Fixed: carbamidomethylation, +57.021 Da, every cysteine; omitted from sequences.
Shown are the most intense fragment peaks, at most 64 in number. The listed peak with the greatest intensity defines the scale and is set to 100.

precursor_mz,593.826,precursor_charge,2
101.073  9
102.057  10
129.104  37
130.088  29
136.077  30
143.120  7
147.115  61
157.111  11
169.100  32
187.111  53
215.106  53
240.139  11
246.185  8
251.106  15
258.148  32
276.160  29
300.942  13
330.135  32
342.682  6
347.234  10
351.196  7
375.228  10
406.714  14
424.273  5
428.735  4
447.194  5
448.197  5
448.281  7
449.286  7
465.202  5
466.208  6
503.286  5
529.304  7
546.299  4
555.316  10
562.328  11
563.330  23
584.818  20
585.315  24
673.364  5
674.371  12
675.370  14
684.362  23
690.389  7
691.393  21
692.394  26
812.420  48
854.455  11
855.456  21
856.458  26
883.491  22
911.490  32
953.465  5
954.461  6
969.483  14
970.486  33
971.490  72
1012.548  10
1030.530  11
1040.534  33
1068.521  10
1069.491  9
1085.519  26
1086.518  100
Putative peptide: RPVAMEQVEK
Confidence: almost certain
Mods: none | Share of listed intensity explained: 37% | Bonds covered: 7 of 9 | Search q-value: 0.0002 | From protein: Transcriptional repressor NrdR (nrdR, A0A2R7ZZ69) | Measured neutral mass: 1185.637 Da
Fragment assignments:
| m/z | ion |
|---|---|
| 101.073 | immonium Q |
| 102.057 | immonium E |
| 129.104 | y1-H2O |
| 130.088 | y1-NH3 |
| 147.115 | y1 |
| 258.148 | y2-H2O |
| 276.160 | y2 |
| 342.682 | b6++ |
| 375.228 | y3 |
| 406.714 | b7++ |
| 424.273 | b4 |
| 503.286 | y4 |
| 555.316 | b5 |
| 584.818 | parent-H2O++ |
| 585.315 | parent-NH3++ |
| 684.362 | b6 |
| 812.420 | b7 |
| 883.491 | a8 |
| 911.490 | b8 |
| 1030.530 | y9 |
| 1040.534 | b9 |

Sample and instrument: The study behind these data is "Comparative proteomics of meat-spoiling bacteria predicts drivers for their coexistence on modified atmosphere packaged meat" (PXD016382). Conditions of this sample: material: bacterial cells; medium: meat simulation medium; time: exponential growth phase. The proteins were cleaved with trypsin. MS instrument: Q Exactive HF-X | fragmentation: HCD.